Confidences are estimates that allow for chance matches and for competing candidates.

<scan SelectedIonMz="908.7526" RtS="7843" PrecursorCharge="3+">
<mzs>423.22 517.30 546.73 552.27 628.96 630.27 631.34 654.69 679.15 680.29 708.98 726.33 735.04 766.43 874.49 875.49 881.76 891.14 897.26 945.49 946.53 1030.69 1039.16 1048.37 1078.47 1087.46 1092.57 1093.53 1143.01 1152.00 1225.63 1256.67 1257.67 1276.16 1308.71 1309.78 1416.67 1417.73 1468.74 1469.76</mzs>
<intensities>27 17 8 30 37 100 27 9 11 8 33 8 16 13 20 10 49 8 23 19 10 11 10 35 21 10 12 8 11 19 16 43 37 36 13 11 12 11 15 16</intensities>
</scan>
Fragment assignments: 423.22: y(3), 517.30: b(3), 552.27: y(4), 628.96: y(10)²⁺, 630.27: b(4), 631.34: b(4) isotope, 654.69: b(10)²⁺, 708.98: y(11)²⁺, 735.04: b(11)²⁺, 766.43: y(6), 874.49: b(6), 875.49: b(6) isotope, 945.49: b(7), 946.53: b(7) isotope, 1030.69: b(16)²⁺, 1039.16: y(17)-H2O²⁺, 1048.37: y(17)²⁺, 1087.46: b(17)²⁺, 1092.57: b(8), 1093.53: b(8) isotope, 1152.00: b(18)²⁺, 1256.67: y(10), 1257.67: y(10) isotope, 1308.71: b(10), 1309.78: b(10) isotope, 1416.67: y(11), 1417.73: y(11) isotope, 1468.74: b(11), 1469.76: b(11) isotope
Best hit: [TMT6plex]-GTEIPFAM[Oxidation]TDC[Carbamidomethyl]PDYDTLEFTR
Estimated probability: 0.99
Alternatives: none found
Molecular formula: C116[13C]4H179N26[15N]O41S2
Protein: DNA helicase (PAPYR_5678, A0ABQ8ULA4)
Precursor neutral mass: 2723.236 Da

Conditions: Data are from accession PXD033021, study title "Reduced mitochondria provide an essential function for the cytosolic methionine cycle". The sample was obtained from Paratrimastix pyriformis. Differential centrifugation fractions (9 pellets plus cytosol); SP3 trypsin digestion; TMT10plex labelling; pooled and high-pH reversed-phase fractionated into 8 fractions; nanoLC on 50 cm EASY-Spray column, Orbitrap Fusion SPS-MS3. Experimental condition: material: cells; tmt channels: differential centrifugation subcellular fractions (LOPIT). Enzyme used for proteolysis: trypsin. For these measurements the instrument was Orbitrap Fusion and fragmentation was done by CID. Fragment m/z values are accurate only to about 0.5.